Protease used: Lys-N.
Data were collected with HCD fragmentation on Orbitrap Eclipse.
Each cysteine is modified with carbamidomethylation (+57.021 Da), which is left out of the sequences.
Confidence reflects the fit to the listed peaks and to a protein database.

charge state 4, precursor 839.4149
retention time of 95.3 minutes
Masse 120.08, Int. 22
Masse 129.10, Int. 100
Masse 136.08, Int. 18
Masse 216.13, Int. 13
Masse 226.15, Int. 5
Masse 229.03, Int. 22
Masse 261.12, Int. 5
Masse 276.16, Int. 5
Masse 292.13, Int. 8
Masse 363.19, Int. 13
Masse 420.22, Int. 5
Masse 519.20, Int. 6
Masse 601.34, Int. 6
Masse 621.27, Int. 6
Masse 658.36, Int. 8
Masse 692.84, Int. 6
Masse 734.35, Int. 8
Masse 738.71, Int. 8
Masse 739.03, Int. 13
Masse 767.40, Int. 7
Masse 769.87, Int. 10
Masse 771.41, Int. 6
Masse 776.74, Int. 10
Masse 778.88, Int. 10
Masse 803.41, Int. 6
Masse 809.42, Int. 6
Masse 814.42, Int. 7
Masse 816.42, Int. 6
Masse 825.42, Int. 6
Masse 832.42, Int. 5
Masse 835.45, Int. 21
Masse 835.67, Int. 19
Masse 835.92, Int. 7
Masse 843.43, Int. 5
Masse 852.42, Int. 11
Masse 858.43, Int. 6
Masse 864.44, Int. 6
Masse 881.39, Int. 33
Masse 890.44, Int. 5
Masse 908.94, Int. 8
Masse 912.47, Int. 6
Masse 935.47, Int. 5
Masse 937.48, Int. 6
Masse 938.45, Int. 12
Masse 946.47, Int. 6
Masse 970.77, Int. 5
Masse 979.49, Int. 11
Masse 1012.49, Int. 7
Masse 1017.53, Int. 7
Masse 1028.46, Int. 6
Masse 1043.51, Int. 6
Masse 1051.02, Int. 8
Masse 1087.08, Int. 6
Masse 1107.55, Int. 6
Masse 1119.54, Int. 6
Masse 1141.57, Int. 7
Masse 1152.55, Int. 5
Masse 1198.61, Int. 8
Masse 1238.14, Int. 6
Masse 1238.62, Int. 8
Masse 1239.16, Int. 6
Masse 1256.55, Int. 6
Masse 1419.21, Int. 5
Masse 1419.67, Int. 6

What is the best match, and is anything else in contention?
{"KYQVFFFGTHETAFLGPKDLFPYEESKE": "high"}

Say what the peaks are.
120.08: imm. F, 136.08: imm. Y, 276.16: y2, 363.19: y3, 420.22: b3, 601.34: internal-PKDLF, 621.27: y5, 692.84: b11++, 734.35: b12-H2O++, 738.71: b19+++, 769.87: y13++, 778.88: b13++, 825.42: b21+++, 852.42: b14++, 881.39: y7, 908.94: b15++, 935.47: y16++, 937.48: b16++, 1017.53: b8, 1028.46: y8, 1107.55: b19++, 1238.62: b10-NH3, 1256.55: y10